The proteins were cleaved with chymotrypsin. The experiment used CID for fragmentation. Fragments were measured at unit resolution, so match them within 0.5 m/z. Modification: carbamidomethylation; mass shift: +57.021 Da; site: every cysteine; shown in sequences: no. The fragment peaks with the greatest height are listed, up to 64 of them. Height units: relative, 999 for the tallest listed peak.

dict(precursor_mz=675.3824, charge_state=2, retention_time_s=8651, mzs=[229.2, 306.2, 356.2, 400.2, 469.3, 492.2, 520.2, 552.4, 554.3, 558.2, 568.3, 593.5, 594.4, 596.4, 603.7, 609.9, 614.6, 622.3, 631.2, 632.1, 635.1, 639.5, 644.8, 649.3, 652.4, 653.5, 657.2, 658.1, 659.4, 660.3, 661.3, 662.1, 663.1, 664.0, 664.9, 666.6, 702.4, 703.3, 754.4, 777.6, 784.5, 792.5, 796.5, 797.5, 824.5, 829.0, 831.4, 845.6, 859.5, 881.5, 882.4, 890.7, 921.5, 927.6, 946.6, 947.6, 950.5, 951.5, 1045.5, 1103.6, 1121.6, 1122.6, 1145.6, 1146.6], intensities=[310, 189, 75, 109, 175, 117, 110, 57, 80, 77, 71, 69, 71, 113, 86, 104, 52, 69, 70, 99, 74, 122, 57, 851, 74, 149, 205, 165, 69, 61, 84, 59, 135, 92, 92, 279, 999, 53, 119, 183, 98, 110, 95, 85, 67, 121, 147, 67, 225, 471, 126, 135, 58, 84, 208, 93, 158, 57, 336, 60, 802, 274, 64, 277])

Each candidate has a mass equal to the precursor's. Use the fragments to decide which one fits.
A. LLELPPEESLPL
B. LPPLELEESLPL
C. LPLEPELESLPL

A fits best. b and y ions matched in the spectrum: 10 for A, 6 for B and 5 for C.

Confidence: 99%
Assigned peaks:
mz,ion
1121.6,b10
881.5,y8
229.2,y2
666.6,prec-H2O 2+
1122.6,b10 13C
469.3,b4
882.4,y8 13C
792.5,b7
784.5,y7
558.2,y5
356.2,b3
1103.6,b10-H2O
921.5,b8